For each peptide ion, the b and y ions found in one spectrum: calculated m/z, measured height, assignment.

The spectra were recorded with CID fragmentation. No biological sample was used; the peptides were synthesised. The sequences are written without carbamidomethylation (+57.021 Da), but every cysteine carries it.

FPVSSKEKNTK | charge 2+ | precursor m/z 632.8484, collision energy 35
1118.5841 0.13 [b10] | 1117.6212 0.03 [y10] | 1020.5684 0.39 [y9] | 1017.5364 0.07 [b9] | 921.5000 0.80 [y8] | 903.4935 0.36 [b8]
834.4680 0.21 [y7] | 775.3985 0.17 [b7] | 747.4359 0.12 [y6] | 646.3559 0.11 [b6] | 619.3409 0.17 [y5] | 559.7957 0.76 [b10++]
559.3142 1.00 [y10++] | 518.2609 0.05 [b5] | 510.7878 0.32 [y9++] | 509.2718 0.03 [b9++] | 490.2984 0.20 [y4] | 461.2536 0.10 [y8++]
452.2504 0.04 [b8++] | 431.2289 0.06 [b4] | 417.7376 0.02 [y7++] | 362.2034 0.13 [y3] | 344.1969 0.12 [b3] | 248.1605 0.05 [y2]
245.1284 0.15 [b2]

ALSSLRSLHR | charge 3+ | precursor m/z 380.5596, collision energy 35
534.8173 0.03 [y9++] | 478.2752 1.00 [y8++] | 434.7592 0.05 [y7++] | 391.2432 0.02 [y6++] | 185.1284 0.08 [b2]

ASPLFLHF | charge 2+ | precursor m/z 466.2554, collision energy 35
773.4344 0.09 [y6] | 766.4246 0.03 [b7] | 563.2977 0.03 [y4] | 516.2817 0.01 [b5] | 430.7369 0.02 [y7++] | 416.2292 0.02 [y3]
387.2209 1.00 [y6++] | 383.7159 0.02 [b7++] | 369.2133 0.02 [b4] | 166.0863 0.02 [y1] | 159.0764 0.02 [b2]

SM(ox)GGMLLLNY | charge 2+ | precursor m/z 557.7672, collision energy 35
933.4532 1.00 [b9] | 823.4382 0.03 [y7] | 819.4103 1.00 [b8] | 706.3262 0.88 [b7] | 635.3763 0.27 [y5] | 593.2422 0.48 [b6]
522.2922 0.58 [y4] | 480.1581 0.42 [b5] | 409.2082 0.82 [y3] | 349.1176 0.06 [b4] | 296.1241 0.73 [y2] | 182.0812 0.58 [y1]

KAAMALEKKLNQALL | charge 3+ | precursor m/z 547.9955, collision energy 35
927.5986 0.02 [y8] | 843.4757 0.02 [b8] | 799.5036 0.03 [y7] | 757.4421 1.00 [y14++] | 755.9423 0.51 [b14++] | 721.9236 0.20 [y13++]
715.3807 0.09 [b7] | 699.4003 0.51 [b13++] | 686.4050 0.03 [y12++] | 671.4086 0.01 [y6] | 663.8818 0.11 [b12++] | 620.8848 0.03 [y11++]
599.8525 0.07 [b11++] | 586.3381 0.10 [b6] | 558.3246 0.01 [y5] | 528.8242 0.04 [y9++] | 486.2890 0.04 [b9++] | 473.2541 0.13 [b5]
464.3029 0.08 [y8++] | 444.2816 0.02 [y4] | 422.2415 0.02 [b8++] | 402.2169 0.02 [b4] | 400.2554 0.05 [y7++] | 358.1940 0.03 [b7++]
316.2231 0.01 [y3] | 293.6727 0.01 [b6++] | 245.1860 0.08 [y2] | 201.6121 0.02 [b4++]

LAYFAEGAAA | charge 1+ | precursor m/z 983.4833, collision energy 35
894.4356 1.00 [b9] | 823.3985 0.65 [b8] | 799.3621 0.03 [y8] | 752.3614 0.05 [b7] | 695.3399 0.07 [b6] | 636.2988 0.03 [y7]
566.2973 0.02 [b5] | 489.2303 0.02 [y6]

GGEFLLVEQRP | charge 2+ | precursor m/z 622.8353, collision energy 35
1130.6205 0.14 [y9] | 1129.6000 0.29 [b10] | 1001.5778 0.02 [y8] | 973.4989 0.10 [b9] | 854.5094 0.04 [y7] | 845.4404 0.07 [b8]
741.4254 0.11 [y6] | 716.3978 0.20 [b7] | 628.3413 0.03 [y5] | 594.3246 0.47 [y10++] | 565.8138 0.50 [y9++] | 565.3036 1.00 [b10++]
529.2729 0.26 [y4] | 504.2453 0.09 [b5] | 501.2926 0.08 [y8++] | 400.2303 0.08 [y3] | 391.1612 0.11 [b4] | 371.2163 0.01 [y6++]
272.1717 0.06 [y2] | 244.0928 0.02 [b3]

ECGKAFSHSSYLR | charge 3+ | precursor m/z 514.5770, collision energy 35
762.3893 0.02 [y6] | 627.7640 0.06 [b11++] | 626.8253 0.09 [y11++] | 625.3304 0.14 [y5] | 538.2984 0.06 [y4] | 534.2671 0.07 [y9++]
502.7164 1.00 [b9++] | 498.7485 0.03 [y8++] | 459.2003 0.02 [b8++] | 451.2664 0.03 [y3] | 425.2143 0.03 [y7++] | 381.6983 0.04 [y6++]

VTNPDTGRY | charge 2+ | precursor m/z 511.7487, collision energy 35
923.4218 0.04 [y8] | 841.4163 0.02 [b8] | 822.3741 0.51 [y7] | 708.3311 1.00 [y6] | 628.2937 0.02 [b6] | 611.2784 0.05 [y5]
527.2460 0.03 [b5] | 496.2514 0.08 [y4] | 462.2145 0.10 [y8++] | 421.2118 0.04 [b8++] | 412.2191 0.75 [b4] | 395.2037 0.06 [y3]
354.6692 0.09 [y6++] | 315.1663 0.12 [b3] | 201.1234 0.15 [b2]

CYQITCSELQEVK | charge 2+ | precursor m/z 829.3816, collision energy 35
1511.6505 0.15 [b12] | 1412.5820 0.08 [b11] | 1334.6620 0.20 [y11] | 1283.5394 0.10 [b10] | 1206.6035 0.40 [y10] | 1155.4810 0.15 [b9]
1093.5194 1.00 [y9] | 1042.3969 0.08 [b8] | 992.4717 0.43 [y8] | 913.3542 0.05 [b7] | 749.3663 0.08 [y12++] | 745.4091 0.10 [y6]
667.8347 0.40 [y11++] | 666.2916 0.25 [b5] | 616.3665 0.18 [y5] | 603.8054 0.05 [y10++] | 565.2439 0.27 [b4] | 547.2634 0.02 [y9++]
503.2824 0.12 [y4] | 452.1598 0.38 [b3] | 375.2238 0.10 [y3] | 324.1013 0.10 [b2] | 246.1812 0.05 [y2]

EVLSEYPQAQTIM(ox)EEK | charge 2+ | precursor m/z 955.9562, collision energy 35
1764.7997 0.02 [b15] | 1569.7101 0.04 [y13] | 1506.7145 0.02 [b13] | 1482.6781 0.03 [y12] | 1359.6791 0.05 [b12] | 1353.6355 0.26 [y11]
1246.5950 0.02 [b11] | 1190.5721 1.00 [y10] | 1145.5474 0.05 [b10] | 1093.5194 0.03 [y9] | 1017.4888 0.04 [b9] | 965.4608 0.06 [y8]
946.4517 0.03 [b8] | 894.4237 0.09 [y7] | 841.9008 0.16 [y14++] | 785.3587 0.10 [y13++] | 766.3651 0.14 [y6] | 721.3403 0.14 [b6]
677.3214 0.09 [y11++] | 665.3174 0.03 [y5] | 595.7897 0.06 [y10++] | 558.2770 0.03 [b5] | 552.2334 0.10 [y4] | 405.1980 0.01 [y3]

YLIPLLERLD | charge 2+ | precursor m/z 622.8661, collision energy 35
998.6033 0.06 [b8] | 968.5775 0.30 [y8] | 758.4407 0.03 [y6] | 645.3566 0.07 [y5] | 600.3755 0.10 [b5] | 556.3474 0.05 [b9++]
499.8053 0.02 [b8++] | 487.2915 0.02 [b4] | 484.7924 1.00 [y8++] | 277.1547 0.09 [b2] | 247.1288 0.03 [y2]

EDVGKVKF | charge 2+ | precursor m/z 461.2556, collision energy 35
756.4250 0.50 [b7] | 677.4344 0.33 [y6] | 578.3661 0.67 [y5] | 396.7343 0.17 [y7++] | 393.2496 0.17 [y3] | 378.7162 0.33 [b7++]
339.2209 1.00 [y6++] | 294.1812 0.17 [y2] | 245.0768 0.33 [b2] | 166.0863 0.67 [y1]